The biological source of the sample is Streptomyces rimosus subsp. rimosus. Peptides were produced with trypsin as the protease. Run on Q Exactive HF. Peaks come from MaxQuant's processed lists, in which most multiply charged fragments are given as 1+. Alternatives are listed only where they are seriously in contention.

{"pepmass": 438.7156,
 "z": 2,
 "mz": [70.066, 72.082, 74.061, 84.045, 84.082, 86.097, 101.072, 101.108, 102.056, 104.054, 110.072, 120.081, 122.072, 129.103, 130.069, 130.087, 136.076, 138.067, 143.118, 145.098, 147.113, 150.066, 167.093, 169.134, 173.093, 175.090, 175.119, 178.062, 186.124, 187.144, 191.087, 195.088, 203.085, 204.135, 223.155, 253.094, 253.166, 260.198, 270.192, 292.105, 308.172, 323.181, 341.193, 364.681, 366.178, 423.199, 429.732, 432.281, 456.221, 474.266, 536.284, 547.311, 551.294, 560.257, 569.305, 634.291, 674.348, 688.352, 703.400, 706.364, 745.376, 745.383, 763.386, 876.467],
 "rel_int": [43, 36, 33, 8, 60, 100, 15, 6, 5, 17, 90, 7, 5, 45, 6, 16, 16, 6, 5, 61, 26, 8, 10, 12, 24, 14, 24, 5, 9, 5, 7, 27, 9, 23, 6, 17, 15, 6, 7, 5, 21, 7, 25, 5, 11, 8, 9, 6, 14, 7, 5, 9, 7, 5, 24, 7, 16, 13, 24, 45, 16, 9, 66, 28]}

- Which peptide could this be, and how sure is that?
    MAAELADR (prob. 98%)

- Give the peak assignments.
  84.045 (immonium E-H2O), 86.097 (immonium L/I), 102.056 (immonium E), 104.054 (immonium M), 175.090 (a2), 175.119 (y1), 203.085 (b2), 364.681 (y7-NH3++), 474.266 (y4), 674.348 (y6), 745.383 (y7)

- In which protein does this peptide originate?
  8-demethylnovobiocic acid synthase (novL4, A0ABY3Z7V1), residues 44 to 51.